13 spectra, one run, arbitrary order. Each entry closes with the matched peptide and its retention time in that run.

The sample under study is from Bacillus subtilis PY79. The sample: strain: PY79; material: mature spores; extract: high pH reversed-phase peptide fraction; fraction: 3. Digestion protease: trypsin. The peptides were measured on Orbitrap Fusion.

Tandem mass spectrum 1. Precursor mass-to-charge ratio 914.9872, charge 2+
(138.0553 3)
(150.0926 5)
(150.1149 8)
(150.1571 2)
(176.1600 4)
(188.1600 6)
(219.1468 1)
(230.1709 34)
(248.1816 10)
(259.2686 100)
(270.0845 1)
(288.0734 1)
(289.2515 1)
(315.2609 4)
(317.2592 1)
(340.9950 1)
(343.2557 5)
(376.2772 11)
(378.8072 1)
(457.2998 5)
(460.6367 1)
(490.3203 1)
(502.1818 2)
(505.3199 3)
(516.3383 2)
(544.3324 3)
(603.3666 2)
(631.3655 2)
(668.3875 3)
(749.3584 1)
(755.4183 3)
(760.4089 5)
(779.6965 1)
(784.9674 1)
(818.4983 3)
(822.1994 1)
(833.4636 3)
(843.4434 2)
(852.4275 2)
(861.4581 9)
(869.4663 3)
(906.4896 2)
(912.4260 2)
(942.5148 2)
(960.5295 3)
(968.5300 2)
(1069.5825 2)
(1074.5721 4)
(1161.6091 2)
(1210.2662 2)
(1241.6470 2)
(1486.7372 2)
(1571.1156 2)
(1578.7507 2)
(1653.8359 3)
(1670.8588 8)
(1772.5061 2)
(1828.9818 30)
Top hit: (+229.16)-LNSSETVNSYEK(+229.16) - almost certain
Peak labels:
376.2772: y(1)
505.3199: y(2)
668.3875: y(3)
755.4183: y(4)
869.4663: y(5)
968.5300: y(6)
1069.5825: y(7)
1486.7372: y(11)
343.2557: b(1)
457.2998: b(2)
544.3324: b(3)
631.3655: b(4)
760.4089: b(5)
861.4581: b(6)
960.5295: b(7)
1074.5721: b(8)
1161.6091: b(9)
852.4275: y(5)-NH3
843.4434: b(6)-H2O
942.5148: b(7)-H2O
315.2609: a(1)
516.3383: a(3)
603.3666: a(4)
833.4636: a(6)
906.4896: parent-NH3^2
1828.9818: parent
230.1709: tag ion
Elution time: 42.7 minutes

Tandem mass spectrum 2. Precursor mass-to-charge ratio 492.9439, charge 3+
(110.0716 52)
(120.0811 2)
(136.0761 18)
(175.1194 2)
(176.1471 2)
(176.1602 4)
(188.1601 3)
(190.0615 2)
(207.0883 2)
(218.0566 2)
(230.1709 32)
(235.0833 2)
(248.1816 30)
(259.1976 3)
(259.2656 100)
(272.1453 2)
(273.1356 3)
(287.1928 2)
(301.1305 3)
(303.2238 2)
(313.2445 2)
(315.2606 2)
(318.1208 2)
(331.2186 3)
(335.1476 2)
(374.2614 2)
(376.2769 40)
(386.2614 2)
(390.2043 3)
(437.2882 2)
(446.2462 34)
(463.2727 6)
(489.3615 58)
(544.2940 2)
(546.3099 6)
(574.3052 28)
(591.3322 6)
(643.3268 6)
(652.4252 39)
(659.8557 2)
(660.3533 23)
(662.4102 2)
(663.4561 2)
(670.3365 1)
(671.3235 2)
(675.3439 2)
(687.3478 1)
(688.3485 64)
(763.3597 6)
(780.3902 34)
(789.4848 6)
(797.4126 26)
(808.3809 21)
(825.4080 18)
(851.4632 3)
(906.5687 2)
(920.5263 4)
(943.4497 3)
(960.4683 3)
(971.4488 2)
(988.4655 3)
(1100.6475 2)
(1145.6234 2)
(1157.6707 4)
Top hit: (+229.16)-TDQNHYLK(+229.16) - almost certain
Peak labels:
376.2769: y(1)
489.3615: y(2)
652.4252: y(3)
789.4848: y(4)
331.2186: b(1)
446.2462: b(2)
574.3052: b(3)
688.3485: b(4)
825.4080: b(5)
988.4655: b(6)
670.3365: b(4)-H2O
671.3235: b(4)-NH3
808.3809: b(5)-NH3
971.4488: b(6)-NH3
303.2238: a(1)
546.3099: a(3)
660.3533: a(4)
797.4126: a(5)
273.1356: int HY-CO
301.1305: int HY
110.0716: H immonium
136.0761: Y immonium
230.1709: tag ion
Elution time: 26.8 minutes

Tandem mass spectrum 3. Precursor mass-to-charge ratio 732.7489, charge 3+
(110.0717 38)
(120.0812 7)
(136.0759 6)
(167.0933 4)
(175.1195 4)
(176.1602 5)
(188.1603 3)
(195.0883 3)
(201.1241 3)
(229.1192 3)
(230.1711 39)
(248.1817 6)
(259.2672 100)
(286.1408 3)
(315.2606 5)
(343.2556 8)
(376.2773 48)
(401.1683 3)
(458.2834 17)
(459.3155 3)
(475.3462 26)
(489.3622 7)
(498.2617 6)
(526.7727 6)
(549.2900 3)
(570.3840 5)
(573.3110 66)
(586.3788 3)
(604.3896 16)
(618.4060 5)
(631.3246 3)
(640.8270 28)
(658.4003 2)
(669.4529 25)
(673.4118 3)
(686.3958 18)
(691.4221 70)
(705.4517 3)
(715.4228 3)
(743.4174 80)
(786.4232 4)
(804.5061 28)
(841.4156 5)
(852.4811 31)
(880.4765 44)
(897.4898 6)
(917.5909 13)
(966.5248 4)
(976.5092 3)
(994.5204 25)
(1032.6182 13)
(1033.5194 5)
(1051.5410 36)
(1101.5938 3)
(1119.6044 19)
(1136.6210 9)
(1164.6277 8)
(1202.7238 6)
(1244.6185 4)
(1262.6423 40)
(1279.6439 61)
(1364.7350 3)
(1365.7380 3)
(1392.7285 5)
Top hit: (+229.16)-LDDIGHNGLDLISEVK(+229.16) - almost certain
Peak labels:
376.2773: y(1)
475.3462: y(2)
604.3896: y(3)
691.4221: y(4)
804.5061: y(5)
917.5909: y(6)
1032.6182: y(7)
1202.7238: y(9)
343.2556: b(1)
458.2834: b(2)
573.3110: b(3)
686.3958: b(4)
743.4174: b(5)
880.4765: b(6)
994.5204: b(7)
1051.5410: b(8)
1164.6277: b(9)
1279.6439: b(10)
1392.7285: b(11)
586.3788: y(3)-H2O
673.4118: y(4)-H2O
976.5092: b(7)-H2O
631.3246: b(10)-H2O^2
315.2606: a(1)
658.4003: a(4)
715.4228: a(5)
852.4811: a(6)
966.5248: a(7)
1364.7350: a(11)
167.0933: int GH-CO
195.0883: int GH
201.1241: int IS
229.1192: int DI
286.1408: int DIG
401.1683: int DDIG
110.0717: H immonium
230.1711: tag ion
1365.7380: a(11) M+1
Elution time: 92.4 minutes

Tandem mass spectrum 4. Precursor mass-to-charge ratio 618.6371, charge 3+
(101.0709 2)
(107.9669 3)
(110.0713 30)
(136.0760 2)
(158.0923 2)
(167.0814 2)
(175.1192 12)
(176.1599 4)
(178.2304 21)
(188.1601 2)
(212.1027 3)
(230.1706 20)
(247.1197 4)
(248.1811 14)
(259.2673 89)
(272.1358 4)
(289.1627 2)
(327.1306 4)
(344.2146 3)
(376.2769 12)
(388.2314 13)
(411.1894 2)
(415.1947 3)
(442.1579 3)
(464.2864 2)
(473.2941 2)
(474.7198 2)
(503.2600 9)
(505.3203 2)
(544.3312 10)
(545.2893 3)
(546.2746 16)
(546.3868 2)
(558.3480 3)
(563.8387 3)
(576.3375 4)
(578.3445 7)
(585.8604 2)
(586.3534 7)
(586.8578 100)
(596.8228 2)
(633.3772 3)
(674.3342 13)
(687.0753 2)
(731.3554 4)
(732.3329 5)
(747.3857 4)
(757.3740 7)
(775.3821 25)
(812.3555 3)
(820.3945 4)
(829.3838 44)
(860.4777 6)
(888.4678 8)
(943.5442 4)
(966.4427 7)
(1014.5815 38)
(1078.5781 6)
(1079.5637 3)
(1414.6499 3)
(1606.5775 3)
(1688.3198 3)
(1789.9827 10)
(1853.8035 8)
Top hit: (+229.16)-NSDQTIHPNDDVNR - almost certain
Peak labels:
175.1192: y(1)
289.1627: y(2)
388.2314: y(3)
503.2600: y(4)
732.3329: y(6)
829.3838: y(7)
415.1947: y(7)^2
966.4427: y(8)
344.2146: b(1)
546.2746: b(3)
674.3342: b(4)
775.3821: b(5)
888.4678: b(6)
158.0923: y(1)-NH3
272.1358: y(2)-NH3
812.3555: y(7)-NH3
474.7198: y(8)-H2O^2
757.3740: b(5)-H2O
747.3857: a(5)
327.1306: int PND
442.1579: int PNDD
101.0709: Q immonium
110.0713: H immonium
230.1706: tag ion
Elution time: 18.2 minutes

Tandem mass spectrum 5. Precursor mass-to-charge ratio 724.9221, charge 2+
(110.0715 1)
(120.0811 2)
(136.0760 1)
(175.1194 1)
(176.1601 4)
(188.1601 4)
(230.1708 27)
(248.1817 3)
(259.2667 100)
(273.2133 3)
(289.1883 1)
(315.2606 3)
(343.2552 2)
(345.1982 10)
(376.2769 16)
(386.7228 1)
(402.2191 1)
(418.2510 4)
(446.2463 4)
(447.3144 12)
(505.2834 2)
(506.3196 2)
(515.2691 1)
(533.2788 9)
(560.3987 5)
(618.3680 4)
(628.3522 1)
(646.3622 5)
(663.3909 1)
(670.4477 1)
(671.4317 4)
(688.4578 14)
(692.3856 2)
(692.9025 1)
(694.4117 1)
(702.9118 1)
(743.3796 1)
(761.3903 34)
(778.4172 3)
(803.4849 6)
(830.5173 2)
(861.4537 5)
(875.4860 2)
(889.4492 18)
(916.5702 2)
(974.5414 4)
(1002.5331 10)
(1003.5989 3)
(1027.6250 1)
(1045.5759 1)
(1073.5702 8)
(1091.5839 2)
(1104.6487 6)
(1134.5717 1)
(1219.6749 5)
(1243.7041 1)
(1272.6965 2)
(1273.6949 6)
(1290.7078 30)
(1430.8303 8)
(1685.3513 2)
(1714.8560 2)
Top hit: (+229.16)-DTSLDQLAK(+229.16) - almost certain
Peak labels:
376.2769: y(1)
447.3144: y(2)
560.3987: y(3)
688.4578: y(4)
803.4849: y(5)
916.5702: y(6)
1003.5989: y(7)
1104.6487: y(8)
345.1982: b(1)
446.2463: b(2)
533.2788: b(3)
646.3622: b(4)
761.3903: b(5)
889.4492: b(6)
1002.5331: b(7)
1073.5702: b(8)
670.4477: y(4)-H2O
671.4317: y(4)-NH3
515.2691: b(3)-H2O
628.3522: b(4)-H2O
743.3796: b(5)-H2O
418.2510: a(2)
505.2834: a(3)
618.3680: a(4)
861.4537: a(6)
974.5414: a(7)
1045.5759: a(8)
230.1708: tag ion
Elution time: 50.4 minutes

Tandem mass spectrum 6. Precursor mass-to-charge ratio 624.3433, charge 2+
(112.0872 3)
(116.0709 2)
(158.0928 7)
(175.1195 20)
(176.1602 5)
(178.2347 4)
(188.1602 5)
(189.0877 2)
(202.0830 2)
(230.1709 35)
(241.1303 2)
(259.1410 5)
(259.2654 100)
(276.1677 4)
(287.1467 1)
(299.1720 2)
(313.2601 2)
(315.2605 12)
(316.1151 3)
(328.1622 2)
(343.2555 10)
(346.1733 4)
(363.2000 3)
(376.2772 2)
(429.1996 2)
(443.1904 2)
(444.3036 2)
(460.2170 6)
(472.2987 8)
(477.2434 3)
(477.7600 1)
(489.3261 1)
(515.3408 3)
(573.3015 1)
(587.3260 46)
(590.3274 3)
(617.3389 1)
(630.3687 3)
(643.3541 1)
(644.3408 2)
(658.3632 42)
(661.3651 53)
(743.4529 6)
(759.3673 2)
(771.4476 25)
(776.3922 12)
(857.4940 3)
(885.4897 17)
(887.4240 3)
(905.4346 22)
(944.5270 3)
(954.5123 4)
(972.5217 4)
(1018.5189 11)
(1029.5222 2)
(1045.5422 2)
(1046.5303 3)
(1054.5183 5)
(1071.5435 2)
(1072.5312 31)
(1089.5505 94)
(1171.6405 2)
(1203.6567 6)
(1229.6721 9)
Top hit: (+229.16)-IEDALNSTR - almost certain
Peak labels:
175.1195: y(1)
276.1677: y(2)
363.2000: y(3)
477.2434: y(4)
590.3274: y(5)
661.3651: y(6)
776.3922: y(7)
905.4346: y(8)
343.2555: b(1)
472.2987: b(2)
587.3260: b(3)
658.3632: b(4)
771.4476: b(5)
885.4897: b(6)
972.5217: b(7)
158.0928: y(1)-NH3
259.1410: y(2)-NH3
346.1733: y(3)-NH3
460.2170: y(4)-NH3
573.3015: y(5)-NH3
643.3541: y(6)-H2O
644.3408: y(6)-NH3
759.3673: y(7)-NH3
887.4240: y(8)-H2O
954.5123: b(7)-H2O
315.2605: a(1)
444.3036: a(2)
630.3687: a(4)
743.4529: a(5)
857.4940: a(6)
944.5270: a(7)
189.0877: int ST
202.0830: int NS
299.1720: int ALN
316.1151: int EDA
429.1996: int EDAL
112.0872: R-NH3 immonium
230.1709: tag ion
Elution time: 42.6 minutes

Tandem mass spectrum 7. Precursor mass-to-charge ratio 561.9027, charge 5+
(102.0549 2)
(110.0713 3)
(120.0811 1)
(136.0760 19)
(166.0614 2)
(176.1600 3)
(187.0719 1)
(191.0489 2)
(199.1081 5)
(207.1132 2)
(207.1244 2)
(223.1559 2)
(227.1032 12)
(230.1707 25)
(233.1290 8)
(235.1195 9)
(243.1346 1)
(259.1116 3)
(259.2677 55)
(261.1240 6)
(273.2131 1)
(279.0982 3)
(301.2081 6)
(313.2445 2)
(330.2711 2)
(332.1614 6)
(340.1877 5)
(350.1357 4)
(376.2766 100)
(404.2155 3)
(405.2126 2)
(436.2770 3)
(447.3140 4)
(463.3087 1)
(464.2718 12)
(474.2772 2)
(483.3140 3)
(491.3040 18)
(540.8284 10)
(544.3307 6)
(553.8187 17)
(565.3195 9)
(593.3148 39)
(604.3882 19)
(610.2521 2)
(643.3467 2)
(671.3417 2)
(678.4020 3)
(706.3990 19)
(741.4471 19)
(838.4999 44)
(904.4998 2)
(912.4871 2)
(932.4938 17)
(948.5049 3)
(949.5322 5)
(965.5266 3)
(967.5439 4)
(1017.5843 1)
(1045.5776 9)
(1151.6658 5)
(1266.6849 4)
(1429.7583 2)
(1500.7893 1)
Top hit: (+229.16)-AYELPELPYAYDALEPHIDK(+229.16) - almost certain
Peak labels:
376.2766: y(1)
491.3040: y(2)
604.3882: y(3)
741.4471: y(4)
838.4999: y(5)
967.5439: y(6)
1151.6658: y(8)
1266.6849: y(9)
1429.7583: y(10)
1500.7893: y(11)
301.2081: b(1)
464.2718: b(2)
593.3148: b(3)
706.3990: b(4)
932.4938: b(6)
1045.5776: b(7)
474.2772: y(2)-NH3
949.5322: y(6)-H2O
273.2131: a(1)
436.2770: a(2)
565.3195: a(3)
678.4020: a(4)
904.4998: a(6)
1017.5843: a(7)
187.0719: int DA
199.1081: int PE-CO
207.1244: int PH-CO
227.1032: int PE
233.1290: int PY-CO
235.1195: int PH
243.1346: int EL
261.1240: int PY
279.0982: int YD
332.1614: int PYA
340.1877: int ELP
350.1357: int AYD
610.2521: int PYAYD
671.3417: int PELPYA
102.0549: E immonium
110.0713: H immonium
136.0760: Y immonium
230.1707: tag ion
Elution time: 96.6 minutes

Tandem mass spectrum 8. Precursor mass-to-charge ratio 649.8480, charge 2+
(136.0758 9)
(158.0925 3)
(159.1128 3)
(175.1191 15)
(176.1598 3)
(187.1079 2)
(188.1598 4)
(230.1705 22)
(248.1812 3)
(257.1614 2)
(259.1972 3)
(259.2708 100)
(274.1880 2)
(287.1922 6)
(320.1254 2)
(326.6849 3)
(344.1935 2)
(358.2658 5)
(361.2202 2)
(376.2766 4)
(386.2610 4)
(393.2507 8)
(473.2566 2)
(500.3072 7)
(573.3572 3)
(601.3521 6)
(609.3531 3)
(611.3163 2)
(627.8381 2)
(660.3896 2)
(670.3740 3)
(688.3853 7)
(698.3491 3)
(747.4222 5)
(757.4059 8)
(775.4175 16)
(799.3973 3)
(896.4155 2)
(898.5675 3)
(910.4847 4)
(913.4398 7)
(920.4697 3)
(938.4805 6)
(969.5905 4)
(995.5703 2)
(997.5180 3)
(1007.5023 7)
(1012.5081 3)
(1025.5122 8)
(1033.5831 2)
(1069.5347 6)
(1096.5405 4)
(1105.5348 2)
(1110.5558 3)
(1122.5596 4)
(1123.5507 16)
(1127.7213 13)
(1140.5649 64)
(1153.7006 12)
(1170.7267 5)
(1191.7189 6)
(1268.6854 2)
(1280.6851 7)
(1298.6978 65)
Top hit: (+229.16)-GVNTSSYSVR - almost certain
Peak labels:
175.1191: y(1)
274.1880: y(2)
361.2202: y(3)
611.3163: y(5)
698.3491: y(6)
799.3973: y(7)
913.4398: y(8)
1012.5081: y(9)
287.1922: b(1)
386.2610: b(2)
500.3072: b(3)
601.3521: b(4)
688.3853: b(5)
775.4175: b(6)
938.4805: b(7)
1025.5122: b(8)
158.0925: y(1)-NH3
257.1614: y(2)-NH3
344.1935: y(3)-NH3
896.4155: y(8)-NH3
670.3740: b(5)-H2O
757.4059: b(6)-H2O
920.4697: b(7)-H2O
1007.5023: b(8)-H2O
259.1972: a(1)
358.2658: a(2)
573.3572: a(4)
660.3896: a(5)
747.4222: a(6)
910.4847: a(7)
997.5180: a(8)
1298.6978: parent
136.0758: Y immonium
230.1705: tag ion
Elution time: 27.7 minutes

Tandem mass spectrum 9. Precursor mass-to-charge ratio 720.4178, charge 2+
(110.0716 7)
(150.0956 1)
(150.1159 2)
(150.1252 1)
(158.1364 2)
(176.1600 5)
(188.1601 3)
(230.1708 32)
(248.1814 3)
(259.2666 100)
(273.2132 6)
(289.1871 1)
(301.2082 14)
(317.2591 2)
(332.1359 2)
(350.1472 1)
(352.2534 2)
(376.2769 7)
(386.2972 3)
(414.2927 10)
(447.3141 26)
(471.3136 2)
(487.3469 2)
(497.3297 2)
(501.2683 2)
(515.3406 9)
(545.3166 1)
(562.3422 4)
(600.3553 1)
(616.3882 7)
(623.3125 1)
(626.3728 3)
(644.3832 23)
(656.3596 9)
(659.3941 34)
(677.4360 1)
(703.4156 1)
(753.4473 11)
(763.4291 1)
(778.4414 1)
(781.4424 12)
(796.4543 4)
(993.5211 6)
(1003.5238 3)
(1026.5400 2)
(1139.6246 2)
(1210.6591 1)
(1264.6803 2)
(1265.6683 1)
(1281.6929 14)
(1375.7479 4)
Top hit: (+229.16)-ALTEHPDAK(+229.16) - almost certain
Peak labels:
376.2769: y(1)
447.3141: y(2)
562.3422: y(3)
659.3941: y(4)
796.4543: y(5)
1026.5400: y(7)
1139.6246: y(8)
301.2082: b(1)
414.2927: b(2)
515.3406: b(3)
644.3832: b(4)
781.4424: b(5)
993.5211: b(7)
545.3166: y(3)-NH3
778.4414: y(5)-H2O
497.3297: b(3)-H2O
626.3728: b(4)-H2O
763.4291: b(5)-H2O
273.2132: a(1)
386.2972: a(2)
487.3469: a(3)
616.3882: a(4)
753.4473: a(5)
350.1472: int HPD
110.0716: H immonium
230.1708: tag ion
Elution time: 26.5 minutes

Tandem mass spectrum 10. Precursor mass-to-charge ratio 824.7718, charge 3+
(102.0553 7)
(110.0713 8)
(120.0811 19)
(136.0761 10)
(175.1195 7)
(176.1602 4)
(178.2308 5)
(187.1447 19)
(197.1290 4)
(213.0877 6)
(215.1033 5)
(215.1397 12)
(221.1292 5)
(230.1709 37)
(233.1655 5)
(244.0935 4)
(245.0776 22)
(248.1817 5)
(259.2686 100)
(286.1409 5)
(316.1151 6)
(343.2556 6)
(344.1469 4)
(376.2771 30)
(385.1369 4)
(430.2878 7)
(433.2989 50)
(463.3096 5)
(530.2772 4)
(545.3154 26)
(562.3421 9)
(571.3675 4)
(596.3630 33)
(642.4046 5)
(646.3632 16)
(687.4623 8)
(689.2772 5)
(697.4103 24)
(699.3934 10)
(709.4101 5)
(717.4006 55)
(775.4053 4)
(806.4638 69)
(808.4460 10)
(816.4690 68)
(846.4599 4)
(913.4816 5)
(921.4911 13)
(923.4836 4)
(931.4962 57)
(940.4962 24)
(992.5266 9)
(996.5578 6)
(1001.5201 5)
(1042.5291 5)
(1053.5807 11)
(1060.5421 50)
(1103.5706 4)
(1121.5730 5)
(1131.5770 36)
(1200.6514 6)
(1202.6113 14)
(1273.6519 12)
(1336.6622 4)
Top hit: (+229.16)-ISNTAVDEAAAFIDQTYGK(+229.16) - almost certain
Peak labels:
376.2771: y(1)
433.2989: y(2)
596.3630: y(3)
697.4103: y(4)
940.4962: y(6)
1053.5807: y(7)
1200.6514: y(8)
343.2556: b(1)
430.2878: b(2)
808.4460: y(5)-NH3
699.3934: b(5)-NH3
913.4816: b(7)-NH3
1042.5291: b(8)-NH3
286.1409: int AVD
316.1151: int DEA
344.1469: int VDE
102.0553: E immonium
120.0811: F immonium
136.0761: Y immonium
230.1709: tag ion
Elution time: 98.0 minutes

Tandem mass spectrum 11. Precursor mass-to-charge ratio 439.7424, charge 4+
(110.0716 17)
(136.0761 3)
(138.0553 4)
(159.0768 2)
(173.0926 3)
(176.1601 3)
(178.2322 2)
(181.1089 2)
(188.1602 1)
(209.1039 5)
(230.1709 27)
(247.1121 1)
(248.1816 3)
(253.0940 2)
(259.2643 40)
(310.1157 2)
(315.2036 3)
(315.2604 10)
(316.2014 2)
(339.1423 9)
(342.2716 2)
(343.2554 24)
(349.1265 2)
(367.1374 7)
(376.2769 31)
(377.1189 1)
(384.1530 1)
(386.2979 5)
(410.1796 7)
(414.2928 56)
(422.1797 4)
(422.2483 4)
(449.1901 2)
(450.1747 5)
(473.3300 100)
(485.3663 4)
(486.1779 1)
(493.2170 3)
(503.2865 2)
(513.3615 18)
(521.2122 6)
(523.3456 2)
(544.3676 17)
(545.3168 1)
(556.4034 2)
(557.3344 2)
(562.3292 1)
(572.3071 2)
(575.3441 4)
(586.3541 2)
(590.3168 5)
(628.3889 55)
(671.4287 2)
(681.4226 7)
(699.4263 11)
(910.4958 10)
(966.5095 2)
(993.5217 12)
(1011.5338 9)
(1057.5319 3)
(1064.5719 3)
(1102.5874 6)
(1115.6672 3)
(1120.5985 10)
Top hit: (+229.16)-IAVDAM(+15.99)GGDHAPK(+229.16) - almost certain
Peak labels:
376.2769: y(1)
473.3300: y(2)
544.3676: y(3)
681.4226: y(4)
910.4958: y(7)
1057.5319: y(8)
343.2554: b(1)
414.2928: b(2)
513.3615: b(3)
628.3889: b(4)
699.4263: b(5)
1064.5719: y(9)-CH4SO
1011.5338: b(9)-CH4SO
315.2604: a(1)
386.2979: a(2)
485.3663: a(3)
671.4287: a(5)
181.1089: int HA-CO
209.1039: int HA
253.0940: int DH
310.1157: int GDH
367.1374: int GGDH
110.0716: H immonium
230.1709: tag ion
Elution time: 35.8 minutes

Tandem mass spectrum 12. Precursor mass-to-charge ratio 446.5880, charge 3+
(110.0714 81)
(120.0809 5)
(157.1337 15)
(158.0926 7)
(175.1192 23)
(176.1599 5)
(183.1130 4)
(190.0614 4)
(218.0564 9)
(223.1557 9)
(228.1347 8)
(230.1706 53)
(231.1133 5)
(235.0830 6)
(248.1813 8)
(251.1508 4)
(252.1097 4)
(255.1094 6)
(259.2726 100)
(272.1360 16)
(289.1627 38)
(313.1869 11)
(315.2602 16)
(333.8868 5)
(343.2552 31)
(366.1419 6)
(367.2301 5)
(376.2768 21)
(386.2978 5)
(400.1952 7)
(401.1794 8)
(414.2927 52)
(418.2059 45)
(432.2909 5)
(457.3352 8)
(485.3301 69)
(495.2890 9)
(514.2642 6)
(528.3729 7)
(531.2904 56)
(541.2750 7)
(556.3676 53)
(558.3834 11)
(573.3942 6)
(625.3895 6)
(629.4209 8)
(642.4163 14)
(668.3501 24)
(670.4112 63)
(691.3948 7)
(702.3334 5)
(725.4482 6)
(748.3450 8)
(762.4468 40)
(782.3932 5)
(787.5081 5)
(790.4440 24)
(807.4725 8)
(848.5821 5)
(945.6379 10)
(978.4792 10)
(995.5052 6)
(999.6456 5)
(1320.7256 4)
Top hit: (+229.16)-IAAANHIENR - almost certain
Peak labels:
175.1192: y(1)
289.1627: y(2)
418.2059: y(3)
531.2904: y(4)
668.3501: y(5)
782.3932: y(6)
995.5052: y(9)
343.2552: b(1)
414.2927: b(2)
485.3301: b(3)
556.3676: b(4)
670.4112: b(5)
807.4725: b(6)
158.0926: y(1)-NH3
272.1360: y(2)-NH3
400.1952: y(3)-H2O
401.1794: y(3)-NH3
514.2642: y(4)-NH3
978.4792: y(9)-NH3
790.4440: b(6)-NH3
315.2602: a(1)
386.2978: a(2)
457.3352: a(3)
528.3729: a(4)
642.4163: a(5)
223.1557: int HI-CO
251.1508: int HI
252.1097: int NH
110.0714: H immonium
230.1706: tag ion
Elution time: 24.2 minutes

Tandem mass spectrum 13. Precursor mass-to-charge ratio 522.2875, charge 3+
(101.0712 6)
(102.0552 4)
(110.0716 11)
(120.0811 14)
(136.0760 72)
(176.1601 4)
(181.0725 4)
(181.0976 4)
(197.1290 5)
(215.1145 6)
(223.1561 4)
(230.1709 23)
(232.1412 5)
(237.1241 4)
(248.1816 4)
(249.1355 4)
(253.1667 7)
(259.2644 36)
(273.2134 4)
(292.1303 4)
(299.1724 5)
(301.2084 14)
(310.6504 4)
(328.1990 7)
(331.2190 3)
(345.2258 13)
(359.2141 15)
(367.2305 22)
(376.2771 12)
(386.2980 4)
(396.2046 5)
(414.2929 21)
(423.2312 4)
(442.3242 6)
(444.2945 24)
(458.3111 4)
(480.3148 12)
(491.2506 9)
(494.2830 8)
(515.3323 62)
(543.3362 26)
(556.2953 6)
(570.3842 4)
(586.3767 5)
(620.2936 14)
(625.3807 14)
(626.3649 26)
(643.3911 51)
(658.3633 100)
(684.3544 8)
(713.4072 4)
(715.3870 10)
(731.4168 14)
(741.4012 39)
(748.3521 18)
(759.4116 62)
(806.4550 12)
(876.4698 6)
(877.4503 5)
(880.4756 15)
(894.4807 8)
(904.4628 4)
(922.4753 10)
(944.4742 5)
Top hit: (+229.16)-ALEDTYQAVLRG - almost certain
Peak labels:
232.1412: y(2)
345.2258: y(3)
444.2945: y(4)
515.3323: y(5)
643.3911: y(6)
806.4550: y(7)
301.2084: b(1)
414.2929: b(2)
543.3362: b(3)
658.3633: b(4)
759.4116: b(5)
922.4753: b(6)
215.1145: y(2)-NH3
328.1990: y(3)-NH3
626.3649: y(6)-NH3
741.4012: b(5)-H2O
904.4628: b(6)-H2O
273.2134: a(1)
386.2980: a(2)
731.4168: a(5)
894.4807: a(6)
292.1303: int YQ
299.1724: int QAV
101.0712: Q immonium
102.0552: E immonium
136.0760: Y immonium
230.1709: tag ion
Elution time: 78.8 minutes